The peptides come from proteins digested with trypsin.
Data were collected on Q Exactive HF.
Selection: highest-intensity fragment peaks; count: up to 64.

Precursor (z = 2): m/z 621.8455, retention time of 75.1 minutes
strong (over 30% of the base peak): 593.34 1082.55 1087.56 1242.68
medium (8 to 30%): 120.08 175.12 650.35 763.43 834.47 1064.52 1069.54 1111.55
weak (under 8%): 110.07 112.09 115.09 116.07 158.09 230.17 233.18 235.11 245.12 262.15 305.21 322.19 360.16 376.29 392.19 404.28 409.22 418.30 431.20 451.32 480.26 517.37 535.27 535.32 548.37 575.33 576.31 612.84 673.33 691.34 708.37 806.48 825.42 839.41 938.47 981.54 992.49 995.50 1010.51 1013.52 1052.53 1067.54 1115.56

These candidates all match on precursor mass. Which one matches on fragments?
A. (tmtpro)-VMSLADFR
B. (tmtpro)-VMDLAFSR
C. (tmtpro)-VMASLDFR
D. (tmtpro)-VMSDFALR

B, (tmtpro)-VMDLAFSR. Per candidate, the matched b and y ions number 7 for A, 13 for B, 7 for C and 5 for D.

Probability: 99%
Explained peaks: 112.09 immonium R-NH3; 120.08 immonium F; 158.09 y1-NH3; 175.12 y1; 245.12 y2-NH3; 262.15 y2; 305.21 cleaved tag; 360.16 MDL internal; 376.29 a1; 392.19 y3-NH3; 404.28 b1; 409.22 y3; 431.20 MDLA internal; 480.26 y4; 535.32 b2; 575.33 y5-H2O; 576.31 y5-NH3; 593.34 y5; 612.84 prec-H2O++; 650.35 b3; 691.34 y6-NH3; 708.37 y6; 763.43 b4; 806.48 a5; 834.47 b5; 839.41 y7; 981.54 b6; 1242.68 prec